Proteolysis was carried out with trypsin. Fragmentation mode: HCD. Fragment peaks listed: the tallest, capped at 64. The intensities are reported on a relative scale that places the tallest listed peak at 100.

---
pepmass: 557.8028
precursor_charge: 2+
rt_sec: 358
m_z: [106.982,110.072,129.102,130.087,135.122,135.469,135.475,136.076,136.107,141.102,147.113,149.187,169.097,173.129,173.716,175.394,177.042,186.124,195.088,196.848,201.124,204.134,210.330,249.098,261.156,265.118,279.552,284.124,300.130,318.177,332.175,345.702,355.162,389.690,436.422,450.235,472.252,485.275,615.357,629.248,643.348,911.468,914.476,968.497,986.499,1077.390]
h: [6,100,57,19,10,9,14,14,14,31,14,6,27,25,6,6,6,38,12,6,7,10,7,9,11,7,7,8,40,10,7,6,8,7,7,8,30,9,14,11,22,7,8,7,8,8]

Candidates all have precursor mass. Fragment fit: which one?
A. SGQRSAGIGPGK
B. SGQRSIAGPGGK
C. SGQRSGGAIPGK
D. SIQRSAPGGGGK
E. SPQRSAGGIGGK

D; SIQRSAPGGGGK.

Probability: 0.99
Marked peaks:
129.102	y1-H2O
130.087	y1-NH3
147.113	y1
173.129	a2
186.124	y2-H2O
201.124	b2
204.134	y2
261.156	y3
318.177	y4
472.252	y6
615.357	a6
643.348	b6
911.468	b10
914.476	y10
968.497	b11